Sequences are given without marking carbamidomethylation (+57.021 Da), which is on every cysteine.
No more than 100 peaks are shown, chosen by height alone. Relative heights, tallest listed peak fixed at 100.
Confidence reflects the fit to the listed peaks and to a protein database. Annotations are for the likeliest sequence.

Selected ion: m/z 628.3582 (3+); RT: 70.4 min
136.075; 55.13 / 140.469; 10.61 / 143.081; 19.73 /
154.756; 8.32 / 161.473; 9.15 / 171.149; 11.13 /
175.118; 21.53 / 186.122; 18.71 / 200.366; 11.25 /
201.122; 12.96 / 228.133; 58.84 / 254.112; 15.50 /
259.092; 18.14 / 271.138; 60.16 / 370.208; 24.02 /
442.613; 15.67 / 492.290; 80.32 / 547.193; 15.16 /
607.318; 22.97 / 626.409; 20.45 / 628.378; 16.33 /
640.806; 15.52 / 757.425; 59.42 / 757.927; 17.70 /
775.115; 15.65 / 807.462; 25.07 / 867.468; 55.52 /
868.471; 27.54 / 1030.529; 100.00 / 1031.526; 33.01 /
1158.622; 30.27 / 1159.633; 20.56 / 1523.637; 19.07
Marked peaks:
175.118 y1
492.290 y4
607.318 y5
867.468 y7
1030.529 y8
1158.622 y9
757.425 y13²⁺
143.081 b1
271.138 b2
370.208 b3
254.112 b2-NH3
186.122 internal-GK
228.133 internal-QV
136.075 immonium Y
757.927 y13²⁺+i
868.471 y7+i
1031.526 y8+i
1159.633 y9+i
Candidate: (carb)-VQVVAGKKYFIDFVAR [firm, 99%]
Modified residues: carbamylation on the N-terminus
Precursor mass error: +3.3 ppm
Explained intensity: 76%
Source protein: Kininogen-1 (KNG1, P01042)
Taxon: Homo sapiens
Measured neutral mass: 1882.053 Da

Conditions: Organism: Homo sapiens. Experimental condition: material: urine; method: MStern blot, Q Exactive, 75 min gradient, DDA. The peptides come from proteins digested with trypsin. How were the ions fragmented? By HCD.